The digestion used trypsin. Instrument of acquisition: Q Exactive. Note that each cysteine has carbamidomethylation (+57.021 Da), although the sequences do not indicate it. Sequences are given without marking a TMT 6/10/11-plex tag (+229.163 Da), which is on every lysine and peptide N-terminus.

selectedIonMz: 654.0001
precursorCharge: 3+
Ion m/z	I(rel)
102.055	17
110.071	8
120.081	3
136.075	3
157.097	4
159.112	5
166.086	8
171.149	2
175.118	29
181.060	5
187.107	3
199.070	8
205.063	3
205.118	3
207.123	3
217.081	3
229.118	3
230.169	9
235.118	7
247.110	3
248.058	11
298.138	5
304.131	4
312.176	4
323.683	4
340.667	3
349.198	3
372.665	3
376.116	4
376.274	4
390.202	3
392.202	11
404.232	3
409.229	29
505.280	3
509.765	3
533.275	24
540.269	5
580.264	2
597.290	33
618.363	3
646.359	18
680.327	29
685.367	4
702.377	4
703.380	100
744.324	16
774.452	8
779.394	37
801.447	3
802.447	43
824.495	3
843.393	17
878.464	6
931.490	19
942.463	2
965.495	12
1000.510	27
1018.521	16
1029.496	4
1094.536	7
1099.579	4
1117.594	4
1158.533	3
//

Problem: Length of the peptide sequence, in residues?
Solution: 16 residues in total.

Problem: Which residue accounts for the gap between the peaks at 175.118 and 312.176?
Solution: The distance between the peaks is 137.058, which fits the residue mass of histidine (H), 137.059.

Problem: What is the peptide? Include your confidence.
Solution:
#1 SSELGVESVVM(ox)GMPHR, 99%

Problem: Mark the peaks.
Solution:
b5: 703.380
b6: 802.447
y7-CH4SO: 779.394
y5: 597.290
y1: 175.118
y3: 409.229
y6-CH4SO: 680.327
b8-H2O: 1000.510
b3: 533.275
b7: 931.490
b4: 646.359
immonium E: 102.055
y7: 843.393
b8: 1018.521
y6: 744.324
y9-CH4SO: 965.495
y3-NH3: 392.202
intact tag: 230.169
immonium H: 110.071
a6: 774.452
int. SE-H2O: 199.070
int. PH: 235.118
y10-CH4SO: 1094.536
y8-CH4SO: 878.464
y4: 540.269
int. SV-CO: 159.112
b5-H2O: 685.367
b9-H2O: 1099.579
int. VM(ox)G: 304.131
y2: 312.176
int. GV: 157.097
y9: 1029.496
b9: 1117.594
a3: 505.280
a4: 618.363
y6^2: 372.665
int. VE: 229.118
y6-CH4SO^2: 340.667
b2: 404.232
int. M(ox)G: 205.063
y3^2: 205.118
int. SV: 187.107
int. VM(ox): 247.110
y10: 1158.533
int. PH-CO: 207.123
int. SE: 217.081
y8: 942.463
y5-NH3: 580.264

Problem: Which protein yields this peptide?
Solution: 2-oxoglutarate dehydrogenase complex component E1 (NEMVEDRAFT_v1g189628, A7SGK7), residues 231 to 246.

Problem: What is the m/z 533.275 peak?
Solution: The ion observed at m/z 533.275 is b3. It represents the first 3 residues (SSE), charge 1+.